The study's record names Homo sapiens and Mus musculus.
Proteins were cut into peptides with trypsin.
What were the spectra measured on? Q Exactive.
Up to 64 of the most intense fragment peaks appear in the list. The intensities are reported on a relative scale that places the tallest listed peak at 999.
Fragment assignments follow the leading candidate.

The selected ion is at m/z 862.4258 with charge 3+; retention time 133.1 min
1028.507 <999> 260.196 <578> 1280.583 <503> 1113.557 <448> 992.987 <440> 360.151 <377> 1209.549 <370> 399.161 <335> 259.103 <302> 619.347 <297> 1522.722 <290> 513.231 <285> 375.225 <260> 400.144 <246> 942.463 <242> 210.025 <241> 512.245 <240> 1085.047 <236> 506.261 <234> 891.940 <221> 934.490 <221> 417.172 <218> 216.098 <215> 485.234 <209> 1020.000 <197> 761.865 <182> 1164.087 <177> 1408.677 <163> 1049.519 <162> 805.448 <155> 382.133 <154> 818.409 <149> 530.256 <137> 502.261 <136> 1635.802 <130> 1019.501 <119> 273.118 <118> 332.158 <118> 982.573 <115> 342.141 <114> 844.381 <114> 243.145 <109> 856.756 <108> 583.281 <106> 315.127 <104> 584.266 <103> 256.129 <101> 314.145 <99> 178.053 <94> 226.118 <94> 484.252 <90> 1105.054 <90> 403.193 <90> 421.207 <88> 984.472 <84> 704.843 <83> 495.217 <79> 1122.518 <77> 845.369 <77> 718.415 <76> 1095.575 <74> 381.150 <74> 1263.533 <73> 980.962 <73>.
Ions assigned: 216.098 is int(NT) | 243.145 is int(NK) | 259.103 is b3 | 260.196 is y2 | 273.118 is int(GNT) | 332.158 is a4 | 342.141 is b4-H2O | 360.151 is b4 | 375.225 is y3 | 399.161 is b5-H2O | 400.144 is b5-NH3 | 417.172 is b5 | 421.207 is int(ATTF) | 502.261 is a6 | 506.261 is y4 | 512.245 is b6-H2O | 513.231 is b6-NH3 | 530.256 is b6 | 583.281 is b7-H2O | 584.266 is b7-NH3 | 619.347 is y5 | 704.843 is y12²⁺ | 718.415 is y6 | 761.865 is y13²⁺ | 805.448 is y7 | 818.409 is y14²⁺ | 891.940 is y15²⁺ | 934.490 is y8 | 942.463 is y16²⁺ | 984.472 is y17-NH3²⁺ | 992.987 is y17²⁺ | 1019.501 is y18-H2O²⁺ | 1020.000 is y18-NH3²⁺ | 1028.507 is y18²⁺ | 1049.519 is y9 | 1085.047 is y19²⁺ | 1105.054 is y20-NH3²⁺ | 1113.557 is y20²⁺ | 1164.087 is y21²⁺ | 1209.549 is y10 | 1280.583 is y11 | 1408.677 is y12 | 1522.722 is y13 | 1635.802 is y14
First choice: SGNTGIATTFINKAC(+57.02)DESVLMDLK (firm)
Mods: carbamidomethylation on C15
Monoisotopic mass: 2584.2513 Da
Bond coverage: 20 of 23
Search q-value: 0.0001
Residues the ladder does not order: S1-N3, L23-K24